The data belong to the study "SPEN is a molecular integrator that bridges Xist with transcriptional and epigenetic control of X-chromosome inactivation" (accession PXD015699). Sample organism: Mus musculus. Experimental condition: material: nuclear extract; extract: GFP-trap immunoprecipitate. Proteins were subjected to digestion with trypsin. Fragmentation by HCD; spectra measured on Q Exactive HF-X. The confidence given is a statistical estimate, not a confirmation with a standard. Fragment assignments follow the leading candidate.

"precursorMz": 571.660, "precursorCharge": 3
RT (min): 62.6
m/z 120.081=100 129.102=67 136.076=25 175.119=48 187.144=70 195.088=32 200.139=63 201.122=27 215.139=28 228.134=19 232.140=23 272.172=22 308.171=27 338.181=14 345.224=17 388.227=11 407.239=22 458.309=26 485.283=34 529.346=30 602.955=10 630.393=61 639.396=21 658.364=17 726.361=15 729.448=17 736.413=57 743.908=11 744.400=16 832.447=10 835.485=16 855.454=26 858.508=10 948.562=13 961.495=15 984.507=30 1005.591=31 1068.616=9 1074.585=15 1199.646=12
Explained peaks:
y1: 175.119
y2: 232.140
y3: 345.224
y4: 458.309
y5: 529.346
y6: 630.393
y7: 729.448
y8: 858.508
y10: 1074.585
b6: 639.396
b8: 855.454
b9: 984.507
Assignment: ARQVLASEEVTALLGR
How sure: confident, 99%
Mods: none
Molecular formula: C73H129N23O24
Calculated mass: 1711.9581 Da
Backbone bonds with an ion: 9 of 15
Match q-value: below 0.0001
Precursor neutral mass: 1711.958 Da
Order taken from the database: A1-A6, S7-E8
Looks chimeric with: HGLVPFAFVR, charge 2, m/z 571.83; its peaks: b2 195.088, b3 308.171, b4 407.239, y6 736.413, y7 835.485, y8 948.562, y9 1005.591